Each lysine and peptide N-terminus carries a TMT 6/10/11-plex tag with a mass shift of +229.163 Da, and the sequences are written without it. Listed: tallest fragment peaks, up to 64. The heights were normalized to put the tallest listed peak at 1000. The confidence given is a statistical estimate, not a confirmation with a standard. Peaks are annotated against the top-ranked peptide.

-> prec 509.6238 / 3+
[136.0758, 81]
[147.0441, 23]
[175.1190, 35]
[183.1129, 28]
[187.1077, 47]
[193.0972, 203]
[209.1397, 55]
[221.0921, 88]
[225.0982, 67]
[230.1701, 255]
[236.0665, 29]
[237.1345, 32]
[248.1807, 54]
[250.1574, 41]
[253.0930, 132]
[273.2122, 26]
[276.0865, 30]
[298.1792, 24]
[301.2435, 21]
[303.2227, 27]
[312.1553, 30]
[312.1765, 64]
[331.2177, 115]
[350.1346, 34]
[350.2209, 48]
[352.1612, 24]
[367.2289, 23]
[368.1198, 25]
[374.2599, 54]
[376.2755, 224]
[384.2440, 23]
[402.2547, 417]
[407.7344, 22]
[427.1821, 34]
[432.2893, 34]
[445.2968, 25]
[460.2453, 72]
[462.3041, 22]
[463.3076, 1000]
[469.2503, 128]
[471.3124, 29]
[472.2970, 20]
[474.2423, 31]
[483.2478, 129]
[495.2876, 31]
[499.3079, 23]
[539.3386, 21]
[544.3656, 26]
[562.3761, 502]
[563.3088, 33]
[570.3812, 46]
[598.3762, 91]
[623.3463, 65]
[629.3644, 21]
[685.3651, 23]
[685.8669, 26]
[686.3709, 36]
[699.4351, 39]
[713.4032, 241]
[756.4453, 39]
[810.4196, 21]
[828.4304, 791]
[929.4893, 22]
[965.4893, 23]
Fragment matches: 376.2755 = y1 | 463.3076 = y2 | 562.3761 = y3 | 699.4351 = y4 | 350.2209 = y4²⁺ | 407.7344 = y5²⁺ | 929.4893 = y6 | 563.3088 = y8²⁺ | 331.2177 = b1 | 402.2547 = b2 | 499.3079 = b3 | 598.3762 = b4 | 713.4032 = b5 | 828.4304 = b6 | 965.4893 = b7 | 483.2478 = b7²⁺ | 445.2968 = y2-H2O | 544.3656 = y3-H2O | 384.2440 = b2-H2O | 810.4196 = b6-H2O | 474.2423 = b7-H2O²⁺ | 303.2227 = a1 | 374.2599 = a2 | 471.3124 = a3 | 570.3812 = a4 | 187.1077 = internal-VS | 209.1397 = internal-HV-CO | 225.0982 = internal-DH-CO | 237.1345 = internal-HV | 253.0930 = internal-DH | 312.1553 = internal-PVD | 352.1612 = internal-DHV | 368.1198 = internal-DDH | 427.1821 = internal-PVDD | 230.1701 = intact tag
Hits:
#1 TAPVDDHVSK (prob. 0.99)
Theoretical neutral mass: 1525.8506 Da
Error: -0.7 ppm
Source protein: Muscle-specific protein 300 kDa, isoform G (Msp300, M9MRJ4)
Position in protein: 2468-2477
Species: Drosophila melanogaster
Measured neutral mass: 1525.850 Da

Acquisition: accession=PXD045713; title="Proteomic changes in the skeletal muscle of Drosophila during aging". The biological source of the sample is Drosophila melanogaster. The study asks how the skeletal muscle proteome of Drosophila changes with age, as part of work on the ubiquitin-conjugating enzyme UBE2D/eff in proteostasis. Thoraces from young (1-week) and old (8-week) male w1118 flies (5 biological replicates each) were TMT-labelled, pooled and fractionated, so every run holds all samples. Recorded for this sample: run type: fraction series; strain: w1118; material: thorax (skeletal muscle), male; mixed conditions: age 1 week and 8 weeks; fraction: 7. Peptides were produced with trypsin as the protease. Acquisition: HCD on Orbitrap Fusion.